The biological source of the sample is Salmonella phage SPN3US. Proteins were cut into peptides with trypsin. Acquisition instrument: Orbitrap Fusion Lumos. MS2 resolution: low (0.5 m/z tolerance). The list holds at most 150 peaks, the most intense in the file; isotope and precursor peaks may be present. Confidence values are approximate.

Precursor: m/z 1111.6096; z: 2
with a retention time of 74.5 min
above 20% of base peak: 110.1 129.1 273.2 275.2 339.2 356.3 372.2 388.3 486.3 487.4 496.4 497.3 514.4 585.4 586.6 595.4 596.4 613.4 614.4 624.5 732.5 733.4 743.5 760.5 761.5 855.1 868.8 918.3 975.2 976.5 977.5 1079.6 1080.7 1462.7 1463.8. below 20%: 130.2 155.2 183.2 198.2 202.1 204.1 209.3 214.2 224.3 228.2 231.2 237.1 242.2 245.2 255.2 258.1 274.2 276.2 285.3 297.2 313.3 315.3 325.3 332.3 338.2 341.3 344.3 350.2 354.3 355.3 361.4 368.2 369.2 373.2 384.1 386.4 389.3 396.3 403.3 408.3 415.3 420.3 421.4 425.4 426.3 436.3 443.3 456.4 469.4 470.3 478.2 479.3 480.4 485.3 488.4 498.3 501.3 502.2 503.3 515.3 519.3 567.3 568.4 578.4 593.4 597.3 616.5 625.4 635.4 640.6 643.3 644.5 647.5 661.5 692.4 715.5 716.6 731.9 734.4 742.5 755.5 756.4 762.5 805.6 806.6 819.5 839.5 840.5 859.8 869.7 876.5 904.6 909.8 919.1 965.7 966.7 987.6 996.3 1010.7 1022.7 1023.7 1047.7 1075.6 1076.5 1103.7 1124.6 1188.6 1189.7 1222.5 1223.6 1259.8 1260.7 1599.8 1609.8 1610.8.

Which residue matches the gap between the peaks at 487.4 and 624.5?
Subtraction gives 137.1, which matches the residue mass of histidine (H) (137.1).

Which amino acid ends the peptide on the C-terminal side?
Lysine [K].

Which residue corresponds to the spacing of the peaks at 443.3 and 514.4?
That is a gap of 71.1, so it matches alanine (A) (residue mass 71.0).

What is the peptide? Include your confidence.
1. KLNSAVFPSAQGGPLMHVIAGK	0.99

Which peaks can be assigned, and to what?
760.5: b7
613.4: b6
868.8: b17^2+ or y8
388.3: y4
761.5: b7 iso1
624.5: y6
918.3: b18^2+
514.4: b5
487.4: y5
585.4: a6
129.1: y1-H2O
614.4: b6 iso1
497.3: b5-NH3
595.4: b6-H2O
356.3: b3
496.4: b5-H2O
855.1: y17^2+
486.3: a5
275.2: y3
110.1: imm H
1462.7: y15
743.5: b7-NH3
1079.6: y11
339.2: b3-NH3
1047.7: y21^2+
965.7: y9
338.2: b3-H2O
805.6: y16^2+
742.5: b7-H2O
625.4: y6 iso1
1610.8: y16 iso1
443.3: b4
204.1: y2
488.4: y5 iso1
389.3: y4 iso1
469.4: y5-H2O
1022.7: y10
839.5: b8-H2O
258.1: y3-NH3
498.3: b5-NH3 iso1
1609.8: y16
755.5: y7
515.3: b5 iso1
214.2: a2
987.6: a10
731.9: y15^2+
415.3: a4
224.3: b2-H2O
242.2: b2
1023.7: y10 iso1

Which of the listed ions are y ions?
y2, y3, y4, y5, y6, y7, y9, y10, y11, y15, y16, y17 and y21.

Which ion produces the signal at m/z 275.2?
The ion at m/z 275.2 is y3, corresponding to the last 3 residues (AGK), charge 1+.

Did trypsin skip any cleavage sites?
1 missed: after K1.

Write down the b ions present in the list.
b2, b3, b4, b5, b6, b7 and b18.